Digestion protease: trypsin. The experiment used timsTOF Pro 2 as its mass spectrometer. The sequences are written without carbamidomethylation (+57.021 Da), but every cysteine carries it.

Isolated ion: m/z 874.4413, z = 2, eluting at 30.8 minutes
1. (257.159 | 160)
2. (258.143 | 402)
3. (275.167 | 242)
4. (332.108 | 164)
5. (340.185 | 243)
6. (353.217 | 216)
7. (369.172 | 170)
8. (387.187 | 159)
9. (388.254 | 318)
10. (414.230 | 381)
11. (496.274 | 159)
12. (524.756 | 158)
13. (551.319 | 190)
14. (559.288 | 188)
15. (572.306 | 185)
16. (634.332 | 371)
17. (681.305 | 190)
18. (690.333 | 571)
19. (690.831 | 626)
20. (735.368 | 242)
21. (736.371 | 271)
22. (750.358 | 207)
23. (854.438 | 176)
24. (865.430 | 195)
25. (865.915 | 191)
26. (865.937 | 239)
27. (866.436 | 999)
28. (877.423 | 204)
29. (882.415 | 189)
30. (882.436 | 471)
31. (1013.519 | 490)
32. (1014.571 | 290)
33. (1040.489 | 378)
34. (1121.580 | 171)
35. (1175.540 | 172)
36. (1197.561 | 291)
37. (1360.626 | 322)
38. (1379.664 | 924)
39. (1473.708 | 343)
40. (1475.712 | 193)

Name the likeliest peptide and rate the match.
KGDITGYFPSMYLQK
Estimated confidence: 0.98

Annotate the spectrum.
275.167: y2 +QK | 388.254: y3 +L | 551.319: y4 +Y | 866.436: y7 +PSM | 1013.519: y8 +F | 414.230: b4 | 572.306: b6 +TG | 735.368: b7 +Y | 882.436: b8 +F | 1197.561: b11 +PSM | 1360.626: b12 +Y | 1473.708: b13 +L | 257.159: y2-H2O | 258.143: y2-NH3 | 524.756: b10-H2O(2+) | 854.438: a8 | 865.430: precursor-H2O(2+) | 865.937: precursor-NH3(2+) | 387.187: GDIT internal

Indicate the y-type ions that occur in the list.
y2, y3, y4, y7 and y8.